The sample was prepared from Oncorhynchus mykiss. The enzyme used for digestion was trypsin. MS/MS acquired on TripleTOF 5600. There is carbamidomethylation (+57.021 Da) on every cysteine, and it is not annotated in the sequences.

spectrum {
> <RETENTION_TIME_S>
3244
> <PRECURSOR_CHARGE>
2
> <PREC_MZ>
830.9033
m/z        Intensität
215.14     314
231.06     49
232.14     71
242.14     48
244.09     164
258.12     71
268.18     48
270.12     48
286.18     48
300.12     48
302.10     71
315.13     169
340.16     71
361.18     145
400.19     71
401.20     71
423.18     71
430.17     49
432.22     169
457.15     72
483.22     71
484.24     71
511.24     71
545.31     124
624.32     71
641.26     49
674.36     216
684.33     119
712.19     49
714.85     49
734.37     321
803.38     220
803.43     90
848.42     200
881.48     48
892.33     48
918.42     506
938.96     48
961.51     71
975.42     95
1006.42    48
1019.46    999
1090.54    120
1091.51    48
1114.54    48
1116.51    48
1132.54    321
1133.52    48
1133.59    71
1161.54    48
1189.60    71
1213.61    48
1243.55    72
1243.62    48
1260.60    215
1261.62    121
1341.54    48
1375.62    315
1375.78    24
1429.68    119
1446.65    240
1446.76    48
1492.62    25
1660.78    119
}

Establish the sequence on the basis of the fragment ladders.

The precursor at m/z 830.9033 with charge 2+ has a neutral mass of 1659.792 Da.

Start at 19.018 (water plus a proton) and follow the y series from the C-terminus:
y2 232.14: +213.12 = a gap (could be G + R, or N + V, in either order)
y3 361.18: +129.04 = E
y4 432.22: +71.04 = A
y5 545.31: +113.09 = L/I
y7 803.38: +258.07 = perhaps E + E
y8 918.42: +115.04 = D
y9 1019.46: +101.04 = T
y10 1132.54: +113.08 = L/I
y11 1260.60: +128.06 = Q
y12 1375.62: +115.02 = D
y13 1446.65: +71.03 = A
Difference between MH+ and the last y ion: 214.15 = a gap (could be L/I + T, in either order)

We read the b series from the N-terminus, starting from a proton (1.007):
b2 215.14: +214.13 = a gap (could be L/I + T, in either order)
b 401.20: +186.06 = a gap (could be W, or A + D, or E + G, in either order)
b 1116.51: +715.31 = a gap, not read here
b 1429.68: +313.17 = a gap, not read here
Delta (MH+ - H2O - last b): 213.11 = a gap (could be G + R, or N + V, in either order)

Sequence with mass gaps: {214.13}ADQLTD{258.07}LAE{213.12}. L stands for leucine or isoleucine, which have the same mass.

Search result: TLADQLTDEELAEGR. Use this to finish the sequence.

TL accounts for the 214.13 gap (calc. 214.132).
EE accounts for the 258.07 gap (calc. 258.085).
GR accounts for the 213.12 gap (calc. 213.123).
Total: 1659.795 Da calculated, 1659.792 Da from the precursor.

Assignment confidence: firm, 99%
Labelled peaks: 215.14 -> b2, 232.14 -> y2, 244.09 -> int DQ, 315.13 -> int ADQ, 361.18 -> y3, 401.20 -> b4, 432.22 -> y4, 511.24 -> b5-H2O, 545.31 -> y5, 714.85 -> y13-H2O(2+), 803.38 -> y7, 918.42 -> y8, 1019.46 -> y9, 1114.54 -> y10-H2O, 1116.51 -> b10, 1132.54 -> y10, 1243.55 -> y11-NH3, 1260.60 -> y11, 1375.62 -> y12, 1429.68 -> b13, 1446.65 -> y13